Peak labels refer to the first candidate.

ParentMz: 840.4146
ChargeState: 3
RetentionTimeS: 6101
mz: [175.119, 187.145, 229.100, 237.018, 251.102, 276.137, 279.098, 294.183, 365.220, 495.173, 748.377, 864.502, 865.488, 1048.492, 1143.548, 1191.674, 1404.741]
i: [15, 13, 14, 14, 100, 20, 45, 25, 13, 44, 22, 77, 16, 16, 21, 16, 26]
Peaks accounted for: [(294.183, "y2 +FK"), (365.220, "y3 +A"), (864.502, "y8"), (279.098, "b2 +DY"), (495.173, "b4 +DT"), (1143.548, "b9"), (748.377, "y14-H2O^2"), (251.102, "a2")]
Likeliest peptide: DYDTIIERHPDANDPFAALAFK
Reliability: good, 90%
Next best: none in contention
Monoisotopic mass: 2518.2129 Da
Mass error: +3.6 ppm
Matched intensity: 70%
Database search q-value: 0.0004
Neutral mass: 2518.222 Da

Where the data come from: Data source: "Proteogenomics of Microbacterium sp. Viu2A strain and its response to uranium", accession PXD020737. Source organism: Microbacterium sp. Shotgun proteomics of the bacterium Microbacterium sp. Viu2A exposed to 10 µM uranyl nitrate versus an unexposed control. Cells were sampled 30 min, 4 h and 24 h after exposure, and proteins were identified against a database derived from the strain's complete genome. Proteins separated briefly by SDS-PAGE, excised as polyacrylamide bands, trypsin-digested; peptides analysed by nanoLC-MS/MS on a Q Exactive HF with a 180-min gradient. Sample details: strain: Viu2A. Protein cleavage by trypsin. Spectra were acquired on Q Exactive HF.